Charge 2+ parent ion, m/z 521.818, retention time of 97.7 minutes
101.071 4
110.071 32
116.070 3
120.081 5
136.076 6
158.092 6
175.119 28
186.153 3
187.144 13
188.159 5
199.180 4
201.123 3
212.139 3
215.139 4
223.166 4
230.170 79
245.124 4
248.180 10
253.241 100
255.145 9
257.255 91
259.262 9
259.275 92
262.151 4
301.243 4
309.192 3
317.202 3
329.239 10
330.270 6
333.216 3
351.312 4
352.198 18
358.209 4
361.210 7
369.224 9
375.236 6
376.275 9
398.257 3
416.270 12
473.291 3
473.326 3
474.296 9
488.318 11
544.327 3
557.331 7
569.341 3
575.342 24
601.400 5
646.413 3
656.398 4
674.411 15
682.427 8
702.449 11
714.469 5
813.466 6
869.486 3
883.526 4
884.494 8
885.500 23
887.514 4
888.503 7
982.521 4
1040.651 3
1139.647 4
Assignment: (tmt)-MITVPPR
Certainty: near certain
Could also be: nothing close
Formula: C44[13C]4H84N11[15N]O11S; Monoisotopic mass: 1041.6208 Da; Bonds covered: 5 of 6; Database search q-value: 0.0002; Precursor neutral mass: 1041.621 Da; Order not shown by the fragments: none
Fragment annotation:
230.170 → cleaved tag
175.119 → y1+
575.342 → b3+
352.198 → y3-NH3+
674.411 → b4+
474.296 → b2+
255.145 → y2-NH3+
369.224 → y3+
682.427 → y6+
361.210 → b1+
557.331 → b3-H2O+
158.092 → y1-NH3+
656.398 → b4-H2O+
333.216 → a1+
569.341 → y5+
646.413 → a4+

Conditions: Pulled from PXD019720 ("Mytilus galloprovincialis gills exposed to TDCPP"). The analysed material came from Mytilus galloprovincialis. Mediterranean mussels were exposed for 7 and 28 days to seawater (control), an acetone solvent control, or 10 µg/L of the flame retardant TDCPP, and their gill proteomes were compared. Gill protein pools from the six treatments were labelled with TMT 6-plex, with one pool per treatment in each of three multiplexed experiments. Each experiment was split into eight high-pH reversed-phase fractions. Digested with trypsin. MS used: LTQ Orbitrap Elite.